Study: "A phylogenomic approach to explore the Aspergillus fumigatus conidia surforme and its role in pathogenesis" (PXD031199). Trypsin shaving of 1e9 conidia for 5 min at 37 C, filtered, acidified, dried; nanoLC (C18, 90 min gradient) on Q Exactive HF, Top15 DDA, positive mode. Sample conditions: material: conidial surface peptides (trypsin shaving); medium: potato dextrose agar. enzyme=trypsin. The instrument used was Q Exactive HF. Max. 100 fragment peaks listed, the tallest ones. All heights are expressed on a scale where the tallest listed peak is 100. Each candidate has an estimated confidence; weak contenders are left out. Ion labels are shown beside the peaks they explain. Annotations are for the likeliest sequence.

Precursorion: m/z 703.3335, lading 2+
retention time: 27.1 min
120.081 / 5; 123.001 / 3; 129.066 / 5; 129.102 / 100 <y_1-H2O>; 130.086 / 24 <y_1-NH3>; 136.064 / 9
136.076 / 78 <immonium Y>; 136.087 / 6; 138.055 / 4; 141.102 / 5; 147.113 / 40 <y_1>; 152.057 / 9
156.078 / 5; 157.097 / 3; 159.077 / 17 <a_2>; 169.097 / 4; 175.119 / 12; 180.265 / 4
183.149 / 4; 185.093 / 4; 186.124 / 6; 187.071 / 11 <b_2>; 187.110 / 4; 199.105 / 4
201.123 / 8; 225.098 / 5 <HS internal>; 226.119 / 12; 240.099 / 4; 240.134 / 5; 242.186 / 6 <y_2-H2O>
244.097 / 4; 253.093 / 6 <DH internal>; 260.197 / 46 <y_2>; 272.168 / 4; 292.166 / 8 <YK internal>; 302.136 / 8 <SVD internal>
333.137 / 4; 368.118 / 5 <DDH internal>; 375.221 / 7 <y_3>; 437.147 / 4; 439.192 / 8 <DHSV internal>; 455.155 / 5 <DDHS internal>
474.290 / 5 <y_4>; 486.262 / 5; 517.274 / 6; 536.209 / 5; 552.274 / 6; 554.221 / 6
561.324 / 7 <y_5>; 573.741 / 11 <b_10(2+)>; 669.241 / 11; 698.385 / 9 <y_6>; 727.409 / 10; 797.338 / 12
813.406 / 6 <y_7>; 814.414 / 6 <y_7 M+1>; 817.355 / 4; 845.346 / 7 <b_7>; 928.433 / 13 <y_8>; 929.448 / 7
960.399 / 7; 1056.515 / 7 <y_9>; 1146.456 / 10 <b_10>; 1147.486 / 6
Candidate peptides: {"DAYKDDHSVDIK": "confident, 99%"}
Modifications: none
Molecular formula: C60H92N16O23
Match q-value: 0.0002
Neutral mass: 1404.652 Da
Order taken from the database: D1-A2